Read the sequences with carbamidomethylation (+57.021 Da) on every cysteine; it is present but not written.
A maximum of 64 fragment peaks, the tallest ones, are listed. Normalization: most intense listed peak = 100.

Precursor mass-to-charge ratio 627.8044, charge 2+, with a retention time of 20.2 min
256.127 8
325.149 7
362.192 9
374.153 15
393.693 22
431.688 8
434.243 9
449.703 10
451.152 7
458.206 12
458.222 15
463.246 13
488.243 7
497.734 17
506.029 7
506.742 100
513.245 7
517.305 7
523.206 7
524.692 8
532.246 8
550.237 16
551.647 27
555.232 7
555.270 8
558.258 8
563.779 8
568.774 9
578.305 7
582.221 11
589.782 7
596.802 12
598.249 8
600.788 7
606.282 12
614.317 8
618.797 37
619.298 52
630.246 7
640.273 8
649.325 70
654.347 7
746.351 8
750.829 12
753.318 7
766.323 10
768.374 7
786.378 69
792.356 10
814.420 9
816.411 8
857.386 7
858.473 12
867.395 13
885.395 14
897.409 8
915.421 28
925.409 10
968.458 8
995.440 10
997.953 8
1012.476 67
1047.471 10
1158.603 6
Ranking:
1. ELPEHWTNTK	0.99
Modified residues: none
Chemical formula: C56H83N15O18
Theoretical neutral mass: 1253.6041 Da
Share of listed intensity explained: 57%
Cleavages seen: 5 of 9
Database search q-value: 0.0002
Stretches of unproven order: E1-L2, T7-K10
Assigned peaks: 463.246 -> y4, 649.325 -> y5, 786.378 -> y6, 393.693 -> y6++, 915.421 -> y7, 458.222 -> y7++, 1012.476 -> y8, 506.742 -> y8++, 606.282 -> b5, 792.356 -> b6, 768.374 -> y6-H2O, 897.409 -> y7-H2O, 449.703 -> y7-NH3++, 995.440 -> y8-NH3, 497.734 -> y8-H2O++, 618.797 -> prec-H2O++, 619.298 -> prec-NH3++, 550.237 -> internal PEHW

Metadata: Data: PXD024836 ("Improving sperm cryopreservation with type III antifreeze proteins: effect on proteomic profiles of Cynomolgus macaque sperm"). Sample conditions: organism: Macaca fascicularis; material: sperm. Digestion was done with trypsin. Instrument of acquisition: timsTOF Pro.